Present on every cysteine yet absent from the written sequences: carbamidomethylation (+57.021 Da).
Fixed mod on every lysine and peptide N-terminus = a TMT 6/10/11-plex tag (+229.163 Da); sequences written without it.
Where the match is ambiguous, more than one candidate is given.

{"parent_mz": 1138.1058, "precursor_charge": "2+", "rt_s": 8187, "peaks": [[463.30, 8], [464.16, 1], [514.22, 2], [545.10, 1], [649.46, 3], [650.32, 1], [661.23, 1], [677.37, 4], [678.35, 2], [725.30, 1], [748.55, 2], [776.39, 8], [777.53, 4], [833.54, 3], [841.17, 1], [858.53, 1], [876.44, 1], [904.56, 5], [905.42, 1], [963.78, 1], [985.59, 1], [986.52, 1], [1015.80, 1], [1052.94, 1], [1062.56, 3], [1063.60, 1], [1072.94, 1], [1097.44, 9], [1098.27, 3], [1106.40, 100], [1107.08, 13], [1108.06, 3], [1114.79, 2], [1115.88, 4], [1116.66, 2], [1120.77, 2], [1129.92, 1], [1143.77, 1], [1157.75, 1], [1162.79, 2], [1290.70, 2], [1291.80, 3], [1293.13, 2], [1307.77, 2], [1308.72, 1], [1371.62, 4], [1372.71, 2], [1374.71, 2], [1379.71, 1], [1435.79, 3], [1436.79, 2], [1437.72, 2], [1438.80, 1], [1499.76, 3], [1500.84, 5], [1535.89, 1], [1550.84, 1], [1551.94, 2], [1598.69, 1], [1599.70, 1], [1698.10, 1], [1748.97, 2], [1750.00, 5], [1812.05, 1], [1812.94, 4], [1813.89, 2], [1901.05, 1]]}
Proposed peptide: AVNYVGAGTVEFIM(+15.99)DSK (prob. 0.99)
Bonds covered: 8 of 16; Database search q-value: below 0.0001; Protein match: Methylcrotonoyl-CoA carboxylase subunit alpha, mitochondrial (MCCC1, Q96RQ3); Species: Homo sapiens; Precursor neutral mass: 2274.197 Da
What each peak is:
mz,ion
463.30,y2
464.16,y2 iso1
649.46,a4
677.37,b4
678.35,b4 iso1
776.39,b5
777.53,b5 iso1
833.54,b6
904.56,b7
905.42,b7 iso1
1062.56,b9
1063.60,b9 iso1
1097.44,y7-NH3
1098.27,y7-NH3 iso1
1290.70,b11
1371.62,y10
1372.71,y10 iso1
1499.76,y12
1550.84,b13
1812.94,b15
1813.89,b15 iso1

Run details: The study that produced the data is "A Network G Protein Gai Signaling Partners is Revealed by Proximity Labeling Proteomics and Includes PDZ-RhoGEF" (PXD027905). Organism(s): Homo sapiens. Enzyme: trypsin. The measurements used Orbitrap Fusion as the mass spectrometer and CID for fragmentation. Low-resolution MS/MS; allow 0.5 m/z on fragment masses.